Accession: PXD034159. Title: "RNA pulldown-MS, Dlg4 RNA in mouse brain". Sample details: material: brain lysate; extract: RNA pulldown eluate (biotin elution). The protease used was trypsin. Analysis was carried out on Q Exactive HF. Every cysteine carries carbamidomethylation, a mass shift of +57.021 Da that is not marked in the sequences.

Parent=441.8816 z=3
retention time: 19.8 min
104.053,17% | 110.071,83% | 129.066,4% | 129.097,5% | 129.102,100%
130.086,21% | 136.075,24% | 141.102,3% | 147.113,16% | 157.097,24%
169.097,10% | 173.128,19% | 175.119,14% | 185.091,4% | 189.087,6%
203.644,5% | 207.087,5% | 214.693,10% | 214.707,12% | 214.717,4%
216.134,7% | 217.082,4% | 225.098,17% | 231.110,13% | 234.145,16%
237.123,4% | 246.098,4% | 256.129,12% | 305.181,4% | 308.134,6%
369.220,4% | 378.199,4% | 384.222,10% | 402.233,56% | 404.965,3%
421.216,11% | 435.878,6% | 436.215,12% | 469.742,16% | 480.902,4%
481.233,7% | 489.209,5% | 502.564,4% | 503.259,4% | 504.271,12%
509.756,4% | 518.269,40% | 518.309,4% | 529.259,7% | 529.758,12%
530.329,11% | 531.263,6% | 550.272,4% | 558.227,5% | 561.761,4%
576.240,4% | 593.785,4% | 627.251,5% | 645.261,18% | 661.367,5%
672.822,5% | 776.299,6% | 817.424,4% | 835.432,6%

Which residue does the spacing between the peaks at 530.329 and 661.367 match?
The observed gap, 131.038, agrees with the residue mass of methionine (M), 131.040.

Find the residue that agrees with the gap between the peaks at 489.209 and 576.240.
The distance between the peaks is 87.031, which fits the residue mass of serine (S), 87.032.

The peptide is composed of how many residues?
A total of 12 residues.

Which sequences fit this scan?
HSTYSSMKPASK, 0.99

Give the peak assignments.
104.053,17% [immonium M] | 110.071,83% [immonium H] | 129.066,4% [unknown] | 129.097,5% [unknown] | 129.102,100% [y1-H2O]
130.086,21% [y1-NH3] | 136.075,24% [immonium Y] | 141.102,3% [PA-CO internal] | 147.113,16% [y1] | 157.097,24% [unknown]
169.097,10% [PA internal] | 173.128,19% [unknown] | 175.119,14% [unknown] | 185.091,4% [unknown] | 189.087,6% [ST internal]
203.644,5% [unknown] | 207.087,5% [b2-H2O] | 214.693,10% [unknown] | 214.707,12% [unknown] | 214.717,4% [unknown]
216.134,7% [y2-H2O] | 217.082,4% [unknown] | 225.098,17% [b2] | 231.110,13% [unknown] | 234.145,16% [y2]
237.123,4% [unknown] | 246.098,4% [unknown] | 256.129,12% [PAS internal] | 305.181,4% [y3] | 308.134,6% [b3-H2O]
369.220,4% [unknown] | 378.199,4% [unknown] | 384.222,10% [y4-H2O] | 402.233,56% [y4] | 404.965,3% [unknown]
421.216,11% [unknown] | 435.878,6% [p-H2O³⁺] | 436.215,12% [unknown] | 469.742,16% [unknown] | 480.902,4% [unknown]
481.233,7% [unknown] | 489.209,5% [b4] | 502.564,4% [unknown] | 503.259,4% [unknown] | 504.271,12% [unknown]
509.756,4% [unknown] | 518.269,40% [unknown] | 518.309,4% [unknown] | 529.259,7% [unknown] | 529.758,12% [unknown]
530.329,11% [y5] | 531.263,6% [unknown] | 550.272,4% [y10²⁺] | 558.227,5% [b5-H2O] | 561.761,4% [unknown]
576.240,4% [b5] | 593.785,4% [y11²⁺] | 627.251,5% [unknown] | 645.261,18% [b6-H2O] | 661.367,5% [y6]
672.822,5% [unknown] | 776.299,6% [b7-H2O] | 817.424,4% [y8-H2O] | 835.432,6% [y8]

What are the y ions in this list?
y1, y2, y3, y4, y5, y6, y8, y10 and y11.

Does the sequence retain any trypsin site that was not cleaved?
Missed cleavages: none.

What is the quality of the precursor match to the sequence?
Since the calculated m/z is 441.8836, the error works out to -4.5 ppm.